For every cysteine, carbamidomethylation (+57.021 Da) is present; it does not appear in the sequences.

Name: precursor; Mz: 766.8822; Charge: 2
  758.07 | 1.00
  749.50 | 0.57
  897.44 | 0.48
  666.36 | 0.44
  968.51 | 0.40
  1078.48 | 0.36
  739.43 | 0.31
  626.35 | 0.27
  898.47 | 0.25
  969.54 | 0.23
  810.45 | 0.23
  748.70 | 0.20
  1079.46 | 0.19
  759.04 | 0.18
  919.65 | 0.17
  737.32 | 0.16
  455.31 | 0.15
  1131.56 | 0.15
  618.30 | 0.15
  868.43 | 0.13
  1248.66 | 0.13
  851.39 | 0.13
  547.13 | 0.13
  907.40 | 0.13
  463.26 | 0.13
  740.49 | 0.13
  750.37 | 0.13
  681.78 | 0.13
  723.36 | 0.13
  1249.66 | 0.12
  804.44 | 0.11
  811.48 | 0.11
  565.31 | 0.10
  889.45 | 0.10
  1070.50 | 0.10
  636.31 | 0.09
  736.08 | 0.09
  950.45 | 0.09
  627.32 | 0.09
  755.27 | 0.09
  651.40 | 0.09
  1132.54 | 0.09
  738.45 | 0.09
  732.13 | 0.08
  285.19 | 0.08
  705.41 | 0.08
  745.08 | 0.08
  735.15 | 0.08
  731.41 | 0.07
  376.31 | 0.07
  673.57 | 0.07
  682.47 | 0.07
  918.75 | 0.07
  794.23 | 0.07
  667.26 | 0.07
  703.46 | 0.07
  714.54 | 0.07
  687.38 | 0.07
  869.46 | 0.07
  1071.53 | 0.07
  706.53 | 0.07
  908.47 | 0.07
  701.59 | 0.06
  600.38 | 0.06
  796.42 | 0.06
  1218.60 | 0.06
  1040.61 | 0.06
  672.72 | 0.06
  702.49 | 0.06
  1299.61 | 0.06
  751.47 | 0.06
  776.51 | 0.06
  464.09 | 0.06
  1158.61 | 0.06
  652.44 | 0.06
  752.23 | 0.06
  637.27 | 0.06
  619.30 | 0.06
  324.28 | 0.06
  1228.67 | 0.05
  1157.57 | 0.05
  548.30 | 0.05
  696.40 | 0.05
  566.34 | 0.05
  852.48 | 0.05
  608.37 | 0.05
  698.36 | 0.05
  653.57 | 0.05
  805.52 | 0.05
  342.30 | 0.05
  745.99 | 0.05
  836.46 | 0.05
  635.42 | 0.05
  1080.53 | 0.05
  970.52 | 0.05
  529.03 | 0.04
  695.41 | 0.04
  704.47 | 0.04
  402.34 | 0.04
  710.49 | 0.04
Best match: GLSGSYASALYSAASK
How sure: secure
Modified residues: none
Calculated monoisotopic mass: 1531.7518 Da
Precursor mass error: -1.3 ppm
Cleavages seen: 12 of 15
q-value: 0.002
Protein match: Oligomycin sensitivity conferral protein (A0A8W8J504)
Species: Magallana gigas
Order taken from the database: G1-L2, S3-G4, S15-K16
Fragment assignments: y4+ = 376.31; y5+ +S = 463.26; y6+ +Y = 626.35; y7+ +L = 739.43; y8+ +A = 810.45; y9+ +S = 897.44; y10+ +A = 968.51; y11+ +Y = 1131.56; y12+ +S = 1218.60; y14++ +SG = 681.78; b5+ = 402.34; b6+ +Y = 565.31; b7+ +A = 636.31; b8+ +S = 723.36; b10+ +AL = 907.40; b11+ +Y = 1070.50; b12+ +S = 1157.57; b13+ +A = 1228.67; b14+ +A = 1299.61; y10-H2O+ = 950.45; b7-H2O+ = 618.30; b8-H2O+ = 705.41; b10-H2O+ = 889.45; precursor-H2O++ = 758.07; y6+ isotope = 627.32; y7+ isotope = 740.49; y8+ isotope = 811.48; y9+ isotope = 898.47; b10+ isotope = 908.47; y10+ isotope = 969.54; b11+ isotope = 1071.53; y11+ isotope = 1132.54

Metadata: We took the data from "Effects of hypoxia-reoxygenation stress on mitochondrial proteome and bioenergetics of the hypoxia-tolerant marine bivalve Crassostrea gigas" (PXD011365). Sample origin: Magallana gigas. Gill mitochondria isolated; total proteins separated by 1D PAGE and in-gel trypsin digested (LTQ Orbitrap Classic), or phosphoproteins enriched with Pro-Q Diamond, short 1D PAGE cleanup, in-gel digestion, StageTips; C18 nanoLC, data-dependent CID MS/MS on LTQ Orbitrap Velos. Recorded for this sample: material: gill mitochondria; extract: phosphoprotein-enriched mitochondrial proteins. enzyme=trypsin. Tandem mass spectra were obtained by CID. The fragment scans are low resolution (about ±0.5 m/z).